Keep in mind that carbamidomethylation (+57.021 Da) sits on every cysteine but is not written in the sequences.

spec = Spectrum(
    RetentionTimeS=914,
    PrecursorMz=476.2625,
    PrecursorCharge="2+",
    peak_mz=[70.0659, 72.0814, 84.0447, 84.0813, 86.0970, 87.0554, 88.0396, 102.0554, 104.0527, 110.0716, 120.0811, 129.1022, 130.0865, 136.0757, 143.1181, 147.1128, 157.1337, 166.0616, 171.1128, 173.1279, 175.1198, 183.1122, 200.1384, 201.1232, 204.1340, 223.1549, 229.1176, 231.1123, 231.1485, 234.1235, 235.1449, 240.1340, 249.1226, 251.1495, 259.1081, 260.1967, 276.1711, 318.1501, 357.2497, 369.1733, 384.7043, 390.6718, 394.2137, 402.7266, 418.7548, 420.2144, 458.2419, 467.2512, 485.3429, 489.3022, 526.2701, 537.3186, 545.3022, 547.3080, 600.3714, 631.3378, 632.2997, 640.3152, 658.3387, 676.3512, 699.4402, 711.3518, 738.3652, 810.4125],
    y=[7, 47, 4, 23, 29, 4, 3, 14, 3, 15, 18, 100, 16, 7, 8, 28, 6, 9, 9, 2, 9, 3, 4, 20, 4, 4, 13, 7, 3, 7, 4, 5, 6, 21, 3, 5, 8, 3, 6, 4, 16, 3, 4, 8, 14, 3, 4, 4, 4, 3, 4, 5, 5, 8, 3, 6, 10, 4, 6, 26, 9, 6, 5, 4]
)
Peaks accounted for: 147.1128 (y1+), 260.1967 (y2+), 547.3080 (y5+), 676.3512 (y6+), 402.7266 (y7++), 276.1711 (b2+), 129.1022 (y1-H2O+), 130.0865 (y1-NH3+), 658.3387 (y6-H2O+), 394.2137 (y7-NH3++), 467.2512 (p-H2O++), 84.0447 (immonium E-H2O), 84.0813 (immonium K-NH3), 86.0970 (immonium L/I), 102.0554 (immonium E), 120.0811 (immonium F)
Possible identities:
1. FKEGETIK - 99%
Modifications: none
Cleavages seen: 5 of 7
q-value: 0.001
Protein: NECAP PHear domain-containing protein (A0A7M7QHG1)
Location: 152-159
Species: Nasonia vitripennis
Order not shown by the fragments: G4-T6

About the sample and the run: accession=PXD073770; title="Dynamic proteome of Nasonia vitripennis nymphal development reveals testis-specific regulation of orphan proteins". The sample was prepared from Nasonia vitripennis. Proteolysis: trypsin. Mass spectrometer: Q Exactive HF.